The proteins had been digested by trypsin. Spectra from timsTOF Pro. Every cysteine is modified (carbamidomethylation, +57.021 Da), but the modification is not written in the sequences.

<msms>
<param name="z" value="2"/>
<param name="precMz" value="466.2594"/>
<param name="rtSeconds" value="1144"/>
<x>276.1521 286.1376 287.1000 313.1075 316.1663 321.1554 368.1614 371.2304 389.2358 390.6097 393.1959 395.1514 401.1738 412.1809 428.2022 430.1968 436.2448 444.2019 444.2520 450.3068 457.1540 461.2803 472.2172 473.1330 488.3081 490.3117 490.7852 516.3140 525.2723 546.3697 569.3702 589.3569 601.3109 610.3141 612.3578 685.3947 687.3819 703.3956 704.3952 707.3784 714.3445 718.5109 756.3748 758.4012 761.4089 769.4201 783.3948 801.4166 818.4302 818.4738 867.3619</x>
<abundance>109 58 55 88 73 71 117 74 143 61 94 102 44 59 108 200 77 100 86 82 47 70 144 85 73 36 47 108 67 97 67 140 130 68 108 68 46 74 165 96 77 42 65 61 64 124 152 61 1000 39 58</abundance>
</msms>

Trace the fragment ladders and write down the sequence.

The precursor at m/z 466.2594, charge 2+, has a neutral mass of 930.504 Da.

y fragments, read from the C-terminus, starting with one water and one proton (19.018):
y2 276.1521: +257.1343 = maybe A + W, or E + K, or R + T; order not shown
y3 389.2358: +113.0837 = L/I
y4 488.3081: +99.0723 = V
y5 589.3569: +101.0488 = T
y6 703.3956: +114.0387 = N
y7 818.4302: +115.0346 = D
From the final y ion to the full peptide (MH+): 113.08 = L/I

Partial sequence: LDNTVL[257.1343 Da]. Any L could be I.

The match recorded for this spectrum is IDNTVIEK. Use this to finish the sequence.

- EK: calculated 257.138, observed 257.1343
The whole peptide comes to 930.502 Da, against 930.504 measured.

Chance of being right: 99%
Peak labels: 818.4302 -> y7, 389.2358 -> y3, 589.3569 -> y5, 276.1521 -> y2, 444.2019 -> b4, 371.2304 -> y3-18, 703.3956 -> y6, 488.3081 -> y4, 685.3947 -> y6-18, 525.2723 -> b5-18